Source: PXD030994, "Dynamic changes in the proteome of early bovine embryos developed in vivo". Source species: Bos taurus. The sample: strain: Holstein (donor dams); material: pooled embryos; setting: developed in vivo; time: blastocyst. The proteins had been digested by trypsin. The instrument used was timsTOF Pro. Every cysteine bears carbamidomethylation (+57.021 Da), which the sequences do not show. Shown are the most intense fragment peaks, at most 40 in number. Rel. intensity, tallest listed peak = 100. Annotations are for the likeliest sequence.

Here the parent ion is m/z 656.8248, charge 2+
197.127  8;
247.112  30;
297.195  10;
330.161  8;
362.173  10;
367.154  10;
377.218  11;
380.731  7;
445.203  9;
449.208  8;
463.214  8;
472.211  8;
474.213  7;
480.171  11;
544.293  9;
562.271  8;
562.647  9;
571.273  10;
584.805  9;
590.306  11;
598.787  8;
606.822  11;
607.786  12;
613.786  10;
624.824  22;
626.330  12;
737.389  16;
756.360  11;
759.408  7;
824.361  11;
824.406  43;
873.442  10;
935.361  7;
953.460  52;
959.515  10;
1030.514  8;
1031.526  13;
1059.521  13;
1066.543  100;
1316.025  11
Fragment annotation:
  590.306 y5
  737.389 y6 +F
  824.406 y7 +S
  953.460 y8 +E
  1066.543 y9 +L
  247.112 b2 +VM(ox)
  474.213 y4-NH3
  598.787 y10-NH3++
  873.442 b8-CH4SO
  362.173 int. FVD
  449.208 int. SFVD
Proposed peptide: VM(ox)LESFVDTQK
Conf.: 99%
Modified residues: oxidation on M2
Molecular formula: C57H93N13O20S
Bonds covered: 5 of 10
Protein's organism: Bos taurus
Observed mass: 1311.635 Da